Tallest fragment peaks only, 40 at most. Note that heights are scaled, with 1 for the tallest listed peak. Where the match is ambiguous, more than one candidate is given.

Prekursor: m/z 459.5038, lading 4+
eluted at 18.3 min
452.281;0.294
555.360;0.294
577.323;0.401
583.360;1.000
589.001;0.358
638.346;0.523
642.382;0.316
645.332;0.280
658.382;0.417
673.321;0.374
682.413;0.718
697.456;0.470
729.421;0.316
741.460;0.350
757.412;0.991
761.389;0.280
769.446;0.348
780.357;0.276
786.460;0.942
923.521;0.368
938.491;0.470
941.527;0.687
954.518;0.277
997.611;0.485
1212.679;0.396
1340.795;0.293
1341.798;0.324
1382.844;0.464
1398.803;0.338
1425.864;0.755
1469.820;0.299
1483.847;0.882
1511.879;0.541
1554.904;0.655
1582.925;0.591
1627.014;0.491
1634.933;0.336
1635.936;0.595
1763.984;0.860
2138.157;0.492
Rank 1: AEIRLVSKDGKSKGIAY (strong)
Mods: none | Formula: C81H139N23O25 | Monoisotopic mass: 1834.0312 Da | Error: -24.6 ppm | Explained intensity: 38% | Taxon: Homo sapiens | Precursor neutral mass: 1833.986 Da | Order not shown by the fragments: I3-L5, D9-K11, S12-G14, A16-Y17
Peak identities:
555.36	a5
577.32	y11++
583.36	b5
638.35	y6
682.41	b6
741.46	a7
769.45	b7
938.49	y9
1469.82	b14
1554.90	a15
1582.93	b15
1634.93	y15
1635.94	b16-H2O
1763.98	y16

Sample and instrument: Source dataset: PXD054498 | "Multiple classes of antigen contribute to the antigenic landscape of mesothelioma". Material from Homo sapiens was analysed. Sample details: material: pleural effusion cells; clinical group: epithelioid malignant pleural mesothelioma; extract: HLA class I peptides (W6/32 immunoprecipitation). The samples were not digested with a protease. Data acquired on Bruker Daltonics timsTOF series.